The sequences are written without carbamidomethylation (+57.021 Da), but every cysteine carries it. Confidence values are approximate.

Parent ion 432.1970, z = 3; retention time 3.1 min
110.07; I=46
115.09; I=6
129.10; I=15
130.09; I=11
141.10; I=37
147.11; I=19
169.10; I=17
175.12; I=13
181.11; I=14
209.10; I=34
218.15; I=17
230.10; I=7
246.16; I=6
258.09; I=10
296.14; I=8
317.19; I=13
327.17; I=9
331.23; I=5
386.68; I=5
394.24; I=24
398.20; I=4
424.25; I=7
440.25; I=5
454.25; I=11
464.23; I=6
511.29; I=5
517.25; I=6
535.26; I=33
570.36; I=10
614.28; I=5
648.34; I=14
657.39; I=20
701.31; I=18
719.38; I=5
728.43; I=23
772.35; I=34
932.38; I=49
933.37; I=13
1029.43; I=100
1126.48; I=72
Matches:
  PAPPCASCHAAR [99%]
Modifications: only the fixed ones
Formula: C52H83N19O16S2
Calculated mass: 1293.5707 Da
Precursor error: -1.1 ppm
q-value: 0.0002
Residues whose order the peaks leave open: P1-A2
Fragment assignments:
- H immonium, 110.07
- a2, 141.10
- b2, 169.10
- y1, 175.12
- int. HA-CO, 181.11
- int. HA, 209.10
- int. PC-CO, 230.10
- y2, 246.16
- int. PC, 258.09
- y3, 317.19
- y7(2+), 386.68
- y4, 454.25
- y5, 614.28
- y6, 701.31
- y7, 772.35
- y8, 932.38
- y9, 1029.43
- y10, 1126.48

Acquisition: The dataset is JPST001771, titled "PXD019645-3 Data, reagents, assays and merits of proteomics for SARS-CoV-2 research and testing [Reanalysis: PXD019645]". Sample conditions: material: cells. Proteins were proteolysed with trypsin. Tandem mass spectra were obtained on Orbitrap Fusion Lumos.